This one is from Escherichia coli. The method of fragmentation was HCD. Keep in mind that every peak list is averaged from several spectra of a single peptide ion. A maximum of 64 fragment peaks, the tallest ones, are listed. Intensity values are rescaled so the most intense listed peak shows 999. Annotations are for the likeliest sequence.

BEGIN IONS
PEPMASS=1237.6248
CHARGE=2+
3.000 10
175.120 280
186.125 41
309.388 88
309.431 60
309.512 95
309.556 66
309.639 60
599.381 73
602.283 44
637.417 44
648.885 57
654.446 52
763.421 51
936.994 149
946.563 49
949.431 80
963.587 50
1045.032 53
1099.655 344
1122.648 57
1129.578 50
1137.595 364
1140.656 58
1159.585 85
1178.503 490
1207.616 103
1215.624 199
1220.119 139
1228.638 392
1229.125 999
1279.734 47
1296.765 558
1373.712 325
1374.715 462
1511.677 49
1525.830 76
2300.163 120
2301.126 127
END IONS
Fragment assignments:
m/z 175.120: y1 +R
m/z 654.446: y5
m/z 963.587: y8 +HAT
m/z 1296.765: y11 +AYV
m/z 648.885: y11++
m/z 1525.830: y13 +ND
m/z 763.421: y13++
m/z 936.994: y16++ +FAE
m/z 1045.032: y18++ +SE
m/z 1137.595: y20++ +GK
m/z 602.283: b6
m/z 949.431: b9 +FAE
m/z 1178.503: b11 +ND
m/z 1511.677: b14 +AYV
m/z 2300.163: b21
m/z 637.417: y5-NH3
m/z 946.563: y8-NH3
m/z 1279.734: y11-NH3
m/z 1228.638: prec-H2O++
m/z 1229.125: prec-NH3++
m/z 186.125: internal GK
Plausible peptides:
1) AEGKSEFAENDAYVHATPLIRR	high
Calculated mass: 2473.2350 Da
Cleavages seen: 8 of 21
Protein's organism: Escherichia coli